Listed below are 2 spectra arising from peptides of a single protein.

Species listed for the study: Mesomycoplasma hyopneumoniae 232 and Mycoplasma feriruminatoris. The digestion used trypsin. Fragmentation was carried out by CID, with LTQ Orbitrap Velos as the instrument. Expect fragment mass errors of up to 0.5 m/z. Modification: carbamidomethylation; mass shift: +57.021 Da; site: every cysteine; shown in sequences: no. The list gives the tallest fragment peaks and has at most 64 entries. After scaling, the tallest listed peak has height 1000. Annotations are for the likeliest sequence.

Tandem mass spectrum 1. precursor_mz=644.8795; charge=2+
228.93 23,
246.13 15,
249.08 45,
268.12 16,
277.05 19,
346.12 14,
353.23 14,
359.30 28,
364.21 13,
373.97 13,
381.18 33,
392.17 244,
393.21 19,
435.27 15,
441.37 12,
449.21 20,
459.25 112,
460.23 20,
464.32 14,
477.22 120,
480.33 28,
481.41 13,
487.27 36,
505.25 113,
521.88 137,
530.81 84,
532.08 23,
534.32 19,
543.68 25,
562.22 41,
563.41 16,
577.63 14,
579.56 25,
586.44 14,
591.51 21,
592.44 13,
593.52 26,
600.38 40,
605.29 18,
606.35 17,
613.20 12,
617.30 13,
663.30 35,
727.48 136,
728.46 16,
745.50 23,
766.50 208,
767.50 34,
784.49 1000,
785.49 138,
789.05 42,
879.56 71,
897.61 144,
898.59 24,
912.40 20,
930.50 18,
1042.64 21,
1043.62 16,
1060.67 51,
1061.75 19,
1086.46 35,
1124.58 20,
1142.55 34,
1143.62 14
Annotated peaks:
359.30,y3
727.48,y7
784.49,y8
897.61,y9
449.21,y9²⁺
1060.67,y10
530.81,y10²⁺
392.17,b3
505.25,b4
562.22,b5
663.30,b6
930.50,b9
1142.55,b11
766.50,y8-H2O
879.56,y9-H2O
1042.64,y10-H2O
521.88,y10-H2O²⁺
487.27,b4-H2O
912.40,b9-H2O
477.22,a4
393.21,b3 M+1
563.41,b5 M+1
728.46,y7 M+1
785.49,y8 M+1
898.59,y9 M+1
1061.75,y10 M+1
1143.62,b11 M+1
Suggested sequence: LDYIGTPAVLVK [99%]

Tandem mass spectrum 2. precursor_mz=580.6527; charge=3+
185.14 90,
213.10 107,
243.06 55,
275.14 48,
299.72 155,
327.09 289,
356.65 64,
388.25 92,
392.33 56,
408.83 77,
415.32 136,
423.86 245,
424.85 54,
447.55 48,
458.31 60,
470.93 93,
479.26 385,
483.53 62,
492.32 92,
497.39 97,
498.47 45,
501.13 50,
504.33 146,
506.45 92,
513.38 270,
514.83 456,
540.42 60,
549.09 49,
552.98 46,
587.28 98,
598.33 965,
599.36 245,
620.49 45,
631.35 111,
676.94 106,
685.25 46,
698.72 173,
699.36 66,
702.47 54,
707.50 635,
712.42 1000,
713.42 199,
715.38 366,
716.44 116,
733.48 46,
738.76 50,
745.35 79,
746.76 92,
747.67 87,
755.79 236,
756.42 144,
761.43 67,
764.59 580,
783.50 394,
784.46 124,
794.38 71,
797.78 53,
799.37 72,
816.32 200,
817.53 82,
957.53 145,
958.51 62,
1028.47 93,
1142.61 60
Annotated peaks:
275.14,y2
388.25,y3
598.33,y5
299.72,y5²⁺
712.42,y6
356.65,y6²⁺
783.50,y7
392.33,y7²⁺
513.38,y9²⁺
707.50,y12²⁺
764.59,y13²⁺
213.10,b2
327.09,b3
587.28,b5
715.38,b6
415.32,b7²⁺
957.53,b8
479.26,b8²⁺
1028.47,b9
514.83,b9²⁺
1142.61,b10
620.49,b11²⁺
676.94,b12²⁺
733.48,b13²⁺
185.14,a2
599.36,y5 M+1
713.42,y6 M+1
716.44,b6 M+1
784.46,y7 M+1
958.51,b8 M+1
Suggested sequence: VINPYQNQANPILQK [99%]

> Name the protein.
L-ribulose-5-phosphate 4-epimerase (araD, Q600L6, Mesomycoplasma hyopneumoniae).

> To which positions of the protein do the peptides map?
LDYIGTPAVLVK (164-175), VINPYQNQANPILQK (209-223).

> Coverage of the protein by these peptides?
11% of the protein: 27 of 240 residues.